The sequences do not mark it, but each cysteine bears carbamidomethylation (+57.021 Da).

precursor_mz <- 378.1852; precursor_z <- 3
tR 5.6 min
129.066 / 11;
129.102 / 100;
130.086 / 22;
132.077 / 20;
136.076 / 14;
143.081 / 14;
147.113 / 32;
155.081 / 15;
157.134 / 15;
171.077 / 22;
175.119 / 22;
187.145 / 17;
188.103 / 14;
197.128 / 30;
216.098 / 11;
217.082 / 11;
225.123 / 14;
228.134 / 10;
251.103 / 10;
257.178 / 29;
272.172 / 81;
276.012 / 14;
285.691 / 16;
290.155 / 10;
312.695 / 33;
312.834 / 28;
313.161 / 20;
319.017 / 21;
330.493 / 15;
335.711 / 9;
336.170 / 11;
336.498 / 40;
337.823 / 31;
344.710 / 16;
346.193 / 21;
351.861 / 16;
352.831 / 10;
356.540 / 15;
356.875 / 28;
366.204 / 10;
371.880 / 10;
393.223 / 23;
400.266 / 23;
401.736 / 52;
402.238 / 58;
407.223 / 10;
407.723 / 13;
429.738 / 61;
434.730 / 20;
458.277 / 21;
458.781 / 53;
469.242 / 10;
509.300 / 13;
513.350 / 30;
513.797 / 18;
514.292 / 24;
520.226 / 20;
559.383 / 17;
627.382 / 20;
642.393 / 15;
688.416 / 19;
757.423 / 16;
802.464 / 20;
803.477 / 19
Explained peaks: 175.119 [y1] | 257.178 [y4²⁺] | 272.172 [y2] | 312.695 [y5-H2O²⁺] | 400.266 [y3] | 429.738 [y7²⁺] | 513.350 [y4] | 642.393 [y5] | 757.423 [y6]
Possible identities:
  NCTDELKPR (0.99)
Calculated monoisotopic mass: 1131.5343 Da
Error: -0.4 ppm
Matched intensity: 21%
Taxon: Stylophora pistillata
Neutral mass: 1131.534 Da

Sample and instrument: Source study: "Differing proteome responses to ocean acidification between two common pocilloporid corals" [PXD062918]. Sample from Stylophora pistillata. Enzyme: trypsin. Fragmented using HCD.